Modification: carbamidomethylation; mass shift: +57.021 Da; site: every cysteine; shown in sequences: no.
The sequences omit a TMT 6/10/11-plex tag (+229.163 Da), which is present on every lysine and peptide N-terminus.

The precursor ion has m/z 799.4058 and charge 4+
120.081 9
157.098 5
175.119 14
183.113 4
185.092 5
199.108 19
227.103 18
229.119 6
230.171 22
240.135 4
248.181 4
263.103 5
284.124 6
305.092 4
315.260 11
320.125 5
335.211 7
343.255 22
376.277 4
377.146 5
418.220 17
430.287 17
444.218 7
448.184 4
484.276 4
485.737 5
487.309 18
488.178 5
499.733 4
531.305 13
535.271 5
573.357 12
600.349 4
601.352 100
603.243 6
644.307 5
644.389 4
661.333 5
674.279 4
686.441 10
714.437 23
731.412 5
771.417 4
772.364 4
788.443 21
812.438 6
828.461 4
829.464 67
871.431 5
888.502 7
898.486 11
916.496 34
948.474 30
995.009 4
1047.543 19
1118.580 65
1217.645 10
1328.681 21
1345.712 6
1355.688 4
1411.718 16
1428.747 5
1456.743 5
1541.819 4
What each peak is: 175.119 [y1], 418.220 [y3], 531.305 [y4], 644.389 [y5], 788.443 [y7], 948.474 [y8], 1047.543 [y9], 1118.580 [y10], 1217.645 [y11], 1345.712 [y12], 343.255 [b1], 430.287 [b2], 487.309 [b3], 601.352 [b4], 714.437 [b5], 829.464 [b6], 916.496 [b7], 771.417 [y7-NH3], 1328.681 [y12-NH3], 1428.747 [y13-CH4SO], 1541.819 [y14-CH4SO], 812.438 [b6-NH3], 898.486 [b7-H2O], 315.260 [a1], 573.357 [a4], 686.441 [a5], 888.502 [a7], 157.098 [internal SP-CO], 185.092 [internal SP], 199.108 [internal PE-CO], 227.103 [internal PE], 229.119 [internal LD], 263.103 [internal FD], 284.124 [internal PEG], 305.092 [internal CGS], 320.125 [internal GFD], 377.146 [internal GGFD], 603.243 [internal PEGGFD], 120.081 [imm F], 230.171 [whole tag]
Shortlist:
1. ISGNLDSPEGGFDAIM[Oxidation]QVAVCGSLIGWR, 0.90
Modified residues: oxidation on M16
Share of listed intensity explained: 85%
Bond coverage: 17 of 27
Source protein: Integrin beta-1 (ITGB1, P05556)
Position in protein: 241-268
Species: Homo sapiens
Measured neutral mass: 3193.594 Da

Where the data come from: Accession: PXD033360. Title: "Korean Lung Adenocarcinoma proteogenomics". This one is from Homo sapiens. Conditions of this sample: material: lung tissue; clinical group: never-smoker lung adenocarcinoma without EGFR or ALK alteration; extract: tryptic peptides, high-pH reversed-phase fraction, global proteome; fraction: 8. The peptides result from digestion with trypsin. Measured on Q Exactive (HCD).